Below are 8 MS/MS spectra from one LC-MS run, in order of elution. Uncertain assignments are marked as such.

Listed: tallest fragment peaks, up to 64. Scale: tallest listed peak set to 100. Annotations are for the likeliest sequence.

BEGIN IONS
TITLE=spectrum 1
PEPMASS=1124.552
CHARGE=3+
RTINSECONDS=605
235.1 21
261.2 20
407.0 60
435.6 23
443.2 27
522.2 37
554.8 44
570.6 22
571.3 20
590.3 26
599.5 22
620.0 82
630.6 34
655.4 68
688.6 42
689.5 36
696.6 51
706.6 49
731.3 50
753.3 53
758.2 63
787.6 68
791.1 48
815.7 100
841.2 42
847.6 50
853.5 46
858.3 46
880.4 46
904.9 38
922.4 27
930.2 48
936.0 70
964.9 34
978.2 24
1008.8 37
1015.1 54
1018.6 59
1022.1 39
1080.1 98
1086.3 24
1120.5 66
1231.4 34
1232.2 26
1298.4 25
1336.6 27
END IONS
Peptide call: unidentified

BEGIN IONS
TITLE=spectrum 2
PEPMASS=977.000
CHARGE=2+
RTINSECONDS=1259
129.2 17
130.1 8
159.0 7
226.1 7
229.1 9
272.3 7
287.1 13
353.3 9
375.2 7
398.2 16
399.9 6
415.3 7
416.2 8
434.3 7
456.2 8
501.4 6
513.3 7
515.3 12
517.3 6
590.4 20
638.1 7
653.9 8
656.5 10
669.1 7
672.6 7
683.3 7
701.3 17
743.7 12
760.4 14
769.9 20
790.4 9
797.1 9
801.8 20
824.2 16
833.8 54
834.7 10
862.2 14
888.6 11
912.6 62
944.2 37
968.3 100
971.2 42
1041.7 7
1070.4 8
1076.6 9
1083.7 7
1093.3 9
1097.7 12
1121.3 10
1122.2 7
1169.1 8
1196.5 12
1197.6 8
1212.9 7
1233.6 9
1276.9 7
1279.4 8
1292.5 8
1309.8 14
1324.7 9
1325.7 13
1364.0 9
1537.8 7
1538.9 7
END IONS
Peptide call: not identified

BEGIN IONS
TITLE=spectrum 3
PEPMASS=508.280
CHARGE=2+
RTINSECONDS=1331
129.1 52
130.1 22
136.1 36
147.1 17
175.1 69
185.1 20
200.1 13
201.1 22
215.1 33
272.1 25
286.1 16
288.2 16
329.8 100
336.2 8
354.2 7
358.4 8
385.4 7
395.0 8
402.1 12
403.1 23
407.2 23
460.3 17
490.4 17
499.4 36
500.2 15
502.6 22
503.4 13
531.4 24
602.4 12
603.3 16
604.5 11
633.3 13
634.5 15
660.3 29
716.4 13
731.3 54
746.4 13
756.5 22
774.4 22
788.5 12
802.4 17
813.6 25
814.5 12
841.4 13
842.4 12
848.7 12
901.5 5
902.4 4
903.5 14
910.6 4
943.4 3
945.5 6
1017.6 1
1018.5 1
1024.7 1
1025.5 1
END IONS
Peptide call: no reliable match

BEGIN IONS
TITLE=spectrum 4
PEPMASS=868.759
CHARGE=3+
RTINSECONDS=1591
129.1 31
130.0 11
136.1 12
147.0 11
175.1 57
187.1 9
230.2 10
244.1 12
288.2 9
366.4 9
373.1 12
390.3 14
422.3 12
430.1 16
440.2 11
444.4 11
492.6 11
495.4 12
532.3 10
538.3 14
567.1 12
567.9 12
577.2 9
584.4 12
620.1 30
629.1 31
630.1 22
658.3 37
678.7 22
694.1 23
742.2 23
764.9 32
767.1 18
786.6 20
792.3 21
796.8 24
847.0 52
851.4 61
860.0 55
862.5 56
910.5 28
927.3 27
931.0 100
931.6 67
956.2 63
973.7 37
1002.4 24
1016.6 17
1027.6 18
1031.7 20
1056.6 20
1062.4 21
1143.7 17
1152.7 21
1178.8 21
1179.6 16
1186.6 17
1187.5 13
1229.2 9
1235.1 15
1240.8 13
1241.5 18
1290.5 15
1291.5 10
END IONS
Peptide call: none found

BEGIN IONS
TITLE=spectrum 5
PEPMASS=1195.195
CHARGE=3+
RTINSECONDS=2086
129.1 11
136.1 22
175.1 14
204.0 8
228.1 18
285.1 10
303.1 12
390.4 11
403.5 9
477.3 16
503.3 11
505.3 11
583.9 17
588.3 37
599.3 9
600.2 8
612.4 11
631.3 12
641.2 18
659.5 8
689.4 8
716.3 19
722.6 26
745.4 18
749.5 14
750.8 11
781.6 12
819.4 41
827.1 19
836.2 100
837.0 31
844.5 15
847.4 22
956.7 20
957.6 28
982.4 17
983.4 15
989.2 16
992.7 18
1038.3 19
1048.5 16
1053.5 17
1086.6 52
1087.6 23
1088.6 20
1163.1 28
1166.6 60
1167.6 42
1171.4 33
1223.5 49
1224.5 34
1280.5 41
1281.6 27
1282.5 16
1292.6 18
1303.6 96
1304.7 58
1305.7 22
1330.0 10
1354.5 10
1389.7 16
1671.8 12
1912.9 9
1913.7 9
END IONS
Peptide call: no reliable match

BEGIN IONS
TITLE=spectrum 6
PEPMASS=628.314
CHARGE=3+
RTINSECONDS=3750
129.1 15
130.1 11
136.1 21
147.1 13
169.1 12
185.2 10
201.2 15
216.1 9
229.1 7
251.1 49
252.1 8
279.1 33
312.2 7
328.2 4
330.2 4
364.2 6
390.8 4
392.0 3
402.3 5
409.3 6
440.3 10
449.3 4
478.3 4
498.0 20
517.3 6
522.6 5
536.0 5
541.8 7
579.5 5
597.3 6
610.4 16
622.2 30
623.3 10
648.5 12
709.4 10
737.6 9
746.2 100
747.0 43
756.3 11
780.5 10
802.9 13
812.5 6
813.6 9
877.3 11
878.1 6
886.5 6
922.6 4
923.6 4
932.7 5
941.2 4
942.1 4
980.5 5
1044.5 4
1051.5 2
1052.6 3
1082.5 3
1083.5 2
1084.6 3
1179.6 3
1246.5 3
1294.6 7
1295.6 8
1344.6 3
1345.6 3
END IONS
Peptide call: unidentified

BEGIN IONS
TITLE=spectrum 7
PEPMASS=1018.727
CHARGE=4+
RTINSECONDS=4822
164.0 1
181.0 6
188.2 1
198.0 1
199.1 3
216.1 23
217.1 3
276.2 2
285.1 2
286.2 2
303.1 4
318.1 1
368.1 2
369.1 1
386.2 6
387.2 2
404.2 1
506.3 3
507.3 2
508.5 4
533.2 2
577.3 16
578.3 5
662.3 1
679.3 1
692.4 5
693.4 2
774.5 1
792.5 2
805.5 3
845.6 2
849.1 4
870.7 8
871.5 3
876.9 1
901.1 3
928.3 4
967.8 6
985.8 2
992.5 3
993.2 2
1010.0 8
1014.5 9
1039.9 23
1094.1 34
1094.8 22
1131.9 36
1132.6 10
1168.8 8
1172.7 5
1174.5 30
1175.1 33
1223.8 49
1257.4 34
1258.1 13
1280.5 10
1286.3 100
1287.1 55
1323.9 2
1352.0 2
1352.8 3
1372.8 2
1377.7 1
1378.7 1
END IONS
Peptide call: none found

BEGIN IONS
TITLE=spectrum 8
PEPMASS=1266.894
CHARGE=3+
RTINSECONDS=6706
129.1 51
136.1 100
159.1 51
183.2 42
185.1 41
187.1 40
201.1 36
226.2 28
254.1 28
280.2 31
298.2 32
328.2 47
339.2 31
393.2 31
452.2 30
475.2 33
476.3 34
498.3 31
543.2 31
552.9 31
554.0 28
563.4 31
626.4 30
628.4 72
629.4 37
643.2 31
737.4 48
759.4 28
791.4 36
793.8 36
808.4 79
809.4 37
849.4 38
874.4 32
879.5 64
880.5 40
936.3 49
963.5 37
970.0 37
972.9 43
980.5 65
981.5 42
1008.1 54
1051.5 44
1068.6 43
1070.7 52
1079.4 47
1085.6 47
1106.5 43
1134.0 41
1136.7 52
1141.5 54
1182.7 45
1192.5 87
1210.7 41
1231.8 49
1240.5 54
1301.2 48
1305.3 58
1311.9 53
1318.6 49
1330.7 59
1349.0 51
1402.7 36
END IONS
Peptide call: unknown

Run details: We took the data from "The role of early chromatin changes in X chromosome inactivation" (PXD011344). Material from Mus musculus was analysed. Nuclear extracts, anti-FLAG M2 magnetic bead IP, on-bead trypsin/LysC digestion, C18 StageTip desalting; nano-LC on 50 cm C18 column, 100 min gradient, Orbitrap Fusion with HCD fragmentation and ion trap MS2; label-free quantification. Conditions of this sample: strain: TX1072 female embryonic stem cell line or derived clone; material: embryonic stem cell nuclear extract; extract: anti-FLAG immunoprecipitation, on-bead digest. The peptides come from proteins digested with trypsin. MS instrument: Orbitrap Fusion | fragmentation: HCD. Fragment masses are of low resolution, good to about 0.5 m/z.